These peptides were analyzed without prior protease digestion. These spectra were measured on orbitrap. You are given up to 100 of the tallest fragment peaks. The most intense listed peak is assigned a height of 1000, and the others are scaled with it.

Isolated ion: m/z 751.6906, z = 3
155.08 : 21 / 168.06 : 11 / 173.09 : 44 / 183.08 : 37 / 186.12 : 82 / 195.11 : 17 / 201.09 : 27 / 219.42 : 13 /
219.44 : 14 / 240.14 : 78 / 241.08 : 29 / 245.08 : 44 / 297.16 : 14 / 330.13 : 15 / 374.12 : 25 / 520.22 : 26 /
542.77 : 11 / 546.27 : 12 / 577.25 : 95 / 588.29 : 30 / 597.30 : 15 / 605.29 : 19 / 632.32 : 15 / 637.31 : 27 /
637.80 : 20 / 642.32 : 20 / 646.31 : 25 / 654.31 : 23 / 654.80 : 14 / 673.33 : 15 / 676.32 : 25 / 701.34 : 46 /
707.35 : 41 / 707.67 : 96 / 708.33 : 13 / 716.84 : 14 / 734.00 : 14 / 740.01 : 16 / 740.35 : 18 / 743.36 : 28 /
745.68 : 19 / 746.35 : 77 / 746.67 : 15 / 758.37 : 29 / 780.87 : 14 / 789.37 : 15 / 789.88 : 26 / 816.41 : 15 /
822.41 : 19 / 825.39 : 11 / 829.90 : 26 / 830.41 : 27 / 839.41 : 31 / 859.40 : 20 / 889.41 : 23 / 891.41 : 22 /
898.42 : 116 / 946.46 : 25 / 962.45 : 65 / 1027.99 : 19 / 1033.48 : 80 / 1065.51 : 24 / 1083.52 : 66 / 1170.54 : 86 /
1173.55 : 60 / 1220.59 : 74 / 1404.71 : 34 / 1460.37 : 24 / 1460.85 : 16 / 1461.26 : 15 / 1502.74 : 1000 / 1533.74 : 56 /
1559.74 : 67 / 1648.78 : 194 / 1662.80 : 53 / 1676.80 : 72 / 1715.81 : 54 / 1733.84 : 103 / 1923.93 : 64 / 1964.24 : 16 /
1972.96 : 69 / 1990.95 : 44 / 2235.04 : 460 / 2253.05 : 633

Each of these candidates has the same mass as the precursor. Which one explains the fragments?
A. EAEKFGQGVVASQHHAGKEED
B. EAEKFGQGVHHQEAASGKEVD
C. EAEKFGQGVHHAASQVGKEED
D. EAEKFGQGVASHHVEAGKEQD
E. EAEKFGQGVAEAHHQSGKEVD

C, which is EAEKFGQGVHHAASQVGKEED. Matches (b and y ions) = 13 for A, 12 for B, 22 for C, 9 for D and 9 for E.

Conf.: 99%
Assigned peaks: y4 at 520.22, y5 at 577.25, y6 at 676.32, y8 at 891.41, y9 at 962.45, y10 at 1033.48, y11 at 1170.54, y12++ at 654.31, y16 at 1648.78, y17++ at 898.42, y18 at 1923.93, b2 at 201.09, b3 at 330.13, b5 at 605.29, b9 at 946.46, b10 at 1083.52, b11 at 1220.59, b12++ at 646.31, b15++ at 789.37, b16 at 1676.80, b17 at 1733.84, b19 at 1990.95, y2-H2O at 245.08, y3-H2O at 374.12, y17-H2O++ at 889.41, b2-H2O at 183.08, b10-H2O at 1065.51, b12-H2O++ at 637.31, b12-NH3++ at 637.80, b13-NH3++ at 673.33, b14-NH3++ at 716.84, b15-H2O at 1559.74, b15-NH3++ at 780.87, b16-H2O++ at 829.90, b16-NH3++ at 830.41, b17-H2O at 1715.81, b19-H2O at 1972.96, a2 at 173.09, precursor-H2O+++ at 745.68, precursor at 2253.05